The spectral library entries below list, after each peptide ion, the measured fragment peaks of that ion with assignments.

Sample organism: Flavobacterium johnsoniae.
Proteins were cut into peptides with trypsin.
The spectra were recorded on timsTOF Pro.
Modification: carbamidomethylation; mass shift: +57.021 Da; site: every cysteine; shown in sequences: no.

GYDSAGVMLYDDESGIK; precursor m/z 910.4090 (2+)
262.199 7.0;
336.122 13.8 (b3);
341.181 5.8;
362.138 8.2;
376.218 9.1;
385.171 5.8;
404.241 9.7;
405.138 10.8 (b4-H2O);
423.156 20.0 (b4);
425.183 7.8;
448.177 11.1;
449.162 8.3;
466.192 9.8 (a5);
476.172 6.8 (b5-H2O);
477.199 6.9;
487.214 10.5;
494.196 14.5 (b5);
502.234 8.5;
505.284 7.4;
523.218 10.5 (a6);
524.253 6.2;
530.219 5.8;
531.248 7.7;
549.232 9.0;
551.211 29.7 (b6);
561.234 9.8;
601.289 6.2;
604.275 8.5;
622.280 9.4;
631.290 10.1 (y6-NH3);
632.270 38.0 (b7-H2O);
648.317 7.8 (y6);
650.281 26.1 (b7);
651.280 27.4;
669.350 7.0;
725.366 13.5;
730.316 6.4;
731.334 7.7;
743.350 10.7;
753.322 11.6 (a8);
763.310 10.4 (b8-H2O);
763.343 55.5 (y7);
781.326 18.5 (b8);
800.358 8.3 (y15 2+);
837.382 8.5;
872.432 8.1;
883.384 6.0;
894.407 14.1 (b9);
896.411 13.4;
901.403 51.1 (prec-H2O 2+);
926.411 82.5 (y8);
999.494 10.0;
1021.478 6.3 (y9-H2O);
1039.497 76.4 (y9);
1088.535 6.0;
1170.540 79.4 (y10);
1189.579 7.8;
1190.568 9.6;
1261.618 10.0;
1270.605 14.1;
1326.620 33.2 (y12);
1800.858 17.8;
1817.860 53.0;
1818.820 100.0
Match confidence: very high, 99%

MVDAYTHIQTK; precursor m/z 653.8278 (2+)
286.140 4.3 (internal VDA);
341.184 2.7;
346.141 22.4 (b3);
352.204 2.3;
358.206 2.6 (y3-H2O);
376.219 5.7 (y3);
416.174 4.7;
417.182 5.9 (b4);
445.738 5.0 (y7 2+);
451.184 3.3 (internal DAYT);
469.715 2.2;
471.289 4.7 (y4-H2O);
473.216 4.9 (internal AYTH);
481.165 3.2;
481.766 5.4;
489.288 5.0;
489.306 2.6 (y4);
532.285 3.5;
538.764 3.7 (y9 2+);
539.270 10.0;
545.252 4.3;
552.252 2.1;
560.250 7.0;
570.231 5.3;
580.247 3.1 (b5);
581.243 4.1;
586.301 3.3;
588.222 7.9;
588.305 26.1 (y10 2+);
621.313 4.6;
625.932 2.3;
626.361 17.9 (y5);
627.343 3.5;
636.270 2.4;
643.319 13.9;
645.828 4.9;
674.346 3.7;
683.386 2.5;
701.327 4.8;
703.333 2.4;
710.798 2.2;
714.354 5.0;
727.407 26.0 (y6);
730.428 3.9;
800.332 2.6 (b7-H2O);
812.392 2.5;
815.404 3.5;
818.338 2.6 (b7);
830.393 6.4;
890.479 6.3 (y7);
893.476 2.2;
902.449 3.7;
903.433 6.2 (a8);
929.453 4.2;
931.434 2.3 (b8);
932.439 3.1;
961.506 5.8 (y8);
962.520 12.5;
1058.520 5.6 (y9-H2O);
1059.488 3.4 (b9);
1076.527 84.5 (y9);
1175.620 5.2 (y10);
1186.588 2.1;
1306.648 100.0 (prec)
Match confidence: very high, 99%